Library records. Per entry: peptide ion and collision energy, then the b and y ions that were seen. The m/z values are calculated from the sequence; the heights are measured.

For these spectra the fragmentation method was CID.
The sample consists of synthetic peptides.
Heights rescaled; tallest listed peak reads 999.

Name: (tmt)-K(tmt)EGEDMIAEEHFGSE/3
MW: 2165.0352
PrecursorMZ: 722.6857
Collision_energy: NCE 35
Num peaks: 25
235.092 10 y2
292.114 20 y3
358.739 40 b2^2
387.250 10 b3^2
439.182 50 y4
451.771 40 b4^2
509.727 290 y9^2
575.248 160 y10^2
587.428 20 b1
631.347 200 b7^2
632.761 30 y11^2
666.865 150 b8^2
705.284 60 y6
731.387 370 b9^2
773.492 20 b3
795.908 999 b10^2
834.326 20 y7
864.437 310 b11^2
905.364 40 y8
937.972 20 b12^2
1017.562 20 b5
1018.448 20 y9
1148.602 10 b6
1149.488 60 y10
1590.809 20 b10

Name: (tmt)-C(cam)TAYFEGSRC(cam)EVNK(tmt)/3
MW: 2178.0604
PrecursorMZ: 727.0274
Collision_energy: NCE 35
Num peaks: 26
376.276 130 y1
390.201 130 b1
439.734 10 y5^2
490.319 260 y2
491.249 140 b2
517.784 50 y6^2
561.300 40 y7^2
562.286 290 b3
589.387 999 y3
651.311 200 b9^2
654.332 40 y9^2
718.430 100 y4
731.326 20 b10^2
795.848 290 b11^2
809.398 160 y11^2
844.917 160 y12^2
845.382 210 b12^2
872.417 210 b5
878.460 250 y5
895.441 410 y13^2
902.403 230 b13^2
1001.460 500 b6
1058.481 70 b7
1145.513 50 b8
1178.615 20 y8
1301.615 10 b9

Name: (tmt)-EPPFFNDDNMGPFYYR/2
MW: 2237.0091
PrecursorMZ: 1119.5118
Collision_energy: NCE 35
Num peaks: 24
359.213 80 b1
456.266 10 b2
501.246 10 y3
700.387 40 b4
745.367 40 y5
802.388 70 y6
847.455 30 b5
891.883 30 y14^2
933.429 50 y7
940.409 999 y15^2
961.498 20 b6
1047.472 340 y8
1076.525 150 b7
1162.499 170 y9
1191.552 160 b8
1277.526 30 y10
1305.595 20 b9
1391.568 50 y11
1436.635 40 b10
1493.657 30 b11
1538.637 60 y12
1685.705 30 y13
1782.758 30 y14
1879.811 230 y15

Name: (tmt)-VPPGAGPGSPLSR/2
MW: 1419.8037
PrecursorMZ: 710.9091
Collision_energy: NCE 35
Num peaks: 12
329.239 280 b1
472.288 20 y4
498.267 110 y11^2
546.793 999 y12^2
651.403 20 b5
713.394 10 y7
770.416 40 y8
841.453 10 y9
898.474 60 y10
949.530 30 b9
995.527 60 y11
1092.580 799 y12

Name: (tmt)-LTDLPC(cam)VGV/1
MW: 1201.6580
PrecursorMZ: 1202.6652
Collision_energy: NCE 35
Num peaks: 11
343.254 20 b1
444.302 50 b2
531.260 60 y5
559.329 999 b3
644.344 70 y6
672.413 819 b4
769.466 40 b5
860.418 10 y8
929.496 290 b6
1028.565 699 b7
1085.586 240 b8

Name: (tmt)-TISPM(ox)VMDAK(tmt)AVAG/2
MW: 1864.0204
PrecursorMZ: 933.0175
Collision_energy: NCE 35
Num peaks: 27
331.218 204 b1
430.756 23 y7^2
444.302 318 b2
531.334 545 b3
545.810 68 y9^2
619.328 23 y10^2
628.387 68 b4
667.854 136 y11^2
674.440 182 y5
711.370 159 y12^2
745.477 908 y6
767.912 114 y13^2
775.422 340 b5
810.449 659 b11^2
859.983 568 b12^2
860.504 999 y7
874.491 159 b6
895.501 931 b13^2
991.544 114 y8
1005.531 91 b7
1090.613 114 y9
1120.558 431 b8
1191.595 91 b9
1237.648 45 y10
1334.701 272 y11
1421.733 182 y12
1534.817 68 y13

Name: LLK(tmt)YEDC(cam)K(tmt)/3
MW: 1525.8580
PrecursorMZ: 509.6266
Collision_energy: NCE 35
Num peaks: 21
188.642 10 y1^2
227.175 50 b2
268.657 50 y2^2
292.720 140 b3^2
326.170 70 y3^2
374.252 30 b4^2
376.276 210 y1
390.692 30 y4^2
438.773 120 b5^2
472.223 250 y5^2
496.287 230 b6^2
536.306 270 y2
576.302 30 b7^2
584.433 300 b3
650.852 470 y6^2
651.333 999 y3
707.394 20 y7^2
747.497 70 b4
780.376 140 y4
876.539 40 b5
943.439 20 y5